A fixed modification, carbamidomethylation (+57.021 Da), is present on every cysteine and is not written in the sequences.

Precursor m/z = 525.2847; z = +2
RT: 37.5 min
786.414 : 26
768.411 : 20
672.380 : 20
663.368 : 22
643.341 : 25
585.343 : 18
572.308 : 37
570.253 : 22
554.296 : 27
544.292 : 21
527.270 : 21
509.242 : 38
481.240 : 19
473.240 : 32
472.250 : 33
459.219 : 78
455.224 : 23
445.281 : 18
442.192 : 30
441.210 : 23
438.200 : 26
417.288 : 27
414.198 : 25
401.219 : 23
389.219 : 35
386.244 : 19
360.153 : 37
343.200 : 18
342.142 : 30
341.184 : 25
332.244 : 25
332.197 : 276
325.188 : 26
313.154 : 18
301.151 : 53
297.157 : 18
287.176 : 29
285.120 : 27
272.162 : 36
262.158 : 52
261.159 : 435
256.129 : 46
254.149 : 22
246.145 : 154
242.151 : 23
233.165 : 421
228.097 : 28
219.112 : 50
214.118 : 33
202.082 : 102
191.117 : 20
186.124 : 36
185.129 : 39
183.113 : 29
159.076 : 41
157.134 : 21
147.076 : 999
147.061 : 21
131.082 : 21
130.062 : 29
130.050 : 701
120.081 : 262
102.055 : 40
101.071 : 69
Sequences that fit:
  LFALGTSNVQ (near certain)
Modifications: none
Elemental formula: C47H76N12O15
Explained intensity: 80%
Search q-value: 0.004
Precursor neutral mass: 1048.555 Da
Residues whose order the peaks leave open: L1-F2, G5-N8
Peak labels: 101.071 imm. Q, 120.081 imm. F, 130.050 y1-NH3, 131.082 int GT-CO, 147.076 y1, 157.134 int AL-CO, 159.076 int GT, 185.129 int AL, 186.124 int NV-CO, 191.117 int FA-CO, 202.082 int SN, 214.118 int NV, 219.112 int FA, 233.165 a2, 242.151 int ALG, 246.145 y2, 254.149 int LGT-H2O, 261.159 b2, 272.162 int LGT, 301.151 int SNV, 332.197 b3, 343.200 int ALGT, 360.153 int GTSN, 389.219 int FALG, 417.288 a4, 445.281 b4, 585.343 b6-H2O, 786.414 b8-H2O

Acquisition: The study's record names Vibrio anguillarum and Elsinorevirus NO16. The sample: strain: NO16; material: purified virions; extract: S-Trap trypsin digestion; genome: MH730557. Cleavage enzyme: trypsin. MS2 spectra: HCD, acquired on Orbitrap Exploris 240.